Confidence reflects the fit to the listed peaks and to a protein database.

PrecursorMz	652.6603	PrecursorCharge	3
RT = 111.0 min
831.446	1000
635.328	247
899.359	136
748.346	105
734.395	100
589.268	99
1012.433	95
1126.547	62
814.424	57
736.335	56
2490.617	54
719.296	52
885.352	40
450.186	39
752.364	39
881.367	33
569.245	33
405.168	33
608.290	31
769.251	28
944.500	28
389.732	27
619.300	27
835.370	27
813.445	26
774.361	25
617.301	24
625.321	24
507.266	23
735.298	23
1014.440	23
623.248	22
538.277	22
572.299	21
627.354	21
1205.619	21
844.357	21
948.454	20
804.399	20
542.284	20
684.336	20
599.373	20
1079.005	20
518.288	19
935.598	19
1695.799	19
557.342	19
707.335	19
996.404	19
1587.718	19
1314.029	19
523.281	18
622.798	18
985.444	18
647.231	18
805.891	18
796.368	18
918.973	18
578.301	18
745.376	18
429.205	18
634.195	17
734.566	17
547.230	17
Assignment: LAM[+15.9949]QEFM[+31.9898]ILPVGAANFR (good, 90%)
PTMs: oxidation on M3 and dioxidation on M7
Theoretical neutral mass: 1954.9645 Da
Backbone bonds with an ion: 9 of 16
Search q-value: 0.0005
Protein: Alpha-enolase (ENO1, P06733)
Position in protein: 163-179
Taxon: Homo sapiens
Identified fragments: 507.266 (y4+), 578.301 (y5+ +A), 635.328 (y6+ +G), 734.395 (y7+ +V), 831.446 (y8+ +P), 589.268 (b5+), 736.335 (b6+ +F), 899.359 (b7+ +M[+31.9898]), 1012.433 (b8+ +I), 814.424 (y8-NH3+), 804.399 (y14-NH3++), 719.296 (b6-NH3+), 835.370 (b7-CH4SO+), 881.367 (b7-H2O+), 948.454 (b8-CH4SO+)

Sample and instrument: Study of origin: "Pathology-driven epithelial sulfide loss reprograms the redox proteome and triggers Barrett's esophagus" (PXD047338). The sample originates from Homo sapiens. Sample conditions: material: esophageal biopsy. Proteolysis: trypsin. Data acquired on timsTOF Pro 2.